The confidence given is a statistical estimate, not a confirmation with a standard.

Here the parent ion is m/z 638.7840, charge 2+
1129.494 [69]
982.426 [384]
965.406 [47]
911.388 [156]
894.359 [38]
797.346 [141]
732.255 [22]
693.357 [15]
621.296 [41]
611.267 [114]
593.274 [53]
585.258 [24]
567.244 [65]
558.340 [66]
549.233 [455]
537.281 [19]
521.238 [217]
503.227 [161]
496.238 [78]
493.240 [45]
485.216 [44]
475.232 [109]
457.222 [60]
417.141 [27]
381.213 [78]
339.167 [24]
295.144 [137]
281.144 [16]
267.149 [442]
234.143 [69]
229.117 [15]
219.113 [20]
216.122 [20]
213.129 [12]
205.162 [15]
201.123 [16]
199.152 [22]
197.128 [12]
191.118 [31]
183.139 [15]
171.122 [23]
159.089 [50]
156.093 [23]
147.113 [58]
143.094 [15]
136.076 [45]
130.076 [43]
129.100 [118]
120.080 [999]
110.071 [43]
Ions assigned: y1 +K = 147.113, y2 +S = 234.143, y3 +F = 381.213, y4 +D = 496.238, y5 +D = 611.267, y6 +W = 797.346, y7 +N = 911.388, y8 +A = 982.426, y9 +F = 1129.494, b2 +FF = 295.144, y7-17 = 894.359, y8-17 = 965.406, a2 = 267.149, int. FA-28 = 191.118, int. FA = 219.113, int. WDD = 417.141, immonium F = 120.080, immonium W = 159.089
Rank 1: FFANWDDFSK [firm]
Chemical formula: C62H77N13O17; Precursor error: -2.0 ppm; Matched intensity: 61%; Backbone bonds with an ion: 9 of 9; Observed mass: 1275.553 Da; Order taken from the database: none

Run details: Enzymatic digestion was performed using trypsin.